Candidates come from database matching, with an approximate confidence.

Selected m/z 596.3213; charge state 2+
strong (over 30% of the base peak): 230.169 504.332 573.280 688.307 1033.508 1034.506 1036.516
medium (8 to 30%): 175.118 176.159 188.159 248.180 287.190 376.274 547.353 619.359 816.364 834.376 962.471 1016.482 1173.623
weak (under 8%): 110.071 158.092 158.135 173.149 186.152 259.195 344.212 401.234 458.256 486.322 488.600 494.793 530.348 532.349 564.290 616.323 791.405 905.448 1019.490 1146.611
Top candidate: [TMT6plex]-GGGGDDQK[TMT6plex] (prob. 99%)
Modified residues: a TMT 6/10/11-plex tag on the N-terminus and a TMT 6/10/11-plex tag on K8
Calculated mass: 1190.6297 Da
Error: -1.4 ppm
Explained intensity: 50%
Backbone bonds with an ion: 7 of 7
Protein: Uncharacterized protein (NEMVEDRAFT_v1g237806, A7RF99)
Precursor neutral mass: 1190.628 Da
Peak labels: 376.274 y1; 504.332 y2; 619.359 y3; 791.405 y5; 905.448 y7; 287.190 b1; 344.212 b2; 401.234 b3; 458.256 b4; 573.280 b5; 688.307 b6; 816.364 b7; 486.322 y2-H2O; 259.195 a1; 230.169 cleaved tag

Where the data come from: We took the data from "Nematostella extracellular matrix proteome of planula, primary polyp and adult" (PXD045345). The specimen is from Nematostella vectensis. Recorded for this sample: material: decellularized mesoglea (extracellular matrix). Digestion enzyme: trypsin. Note that the instrument was Q Exactive.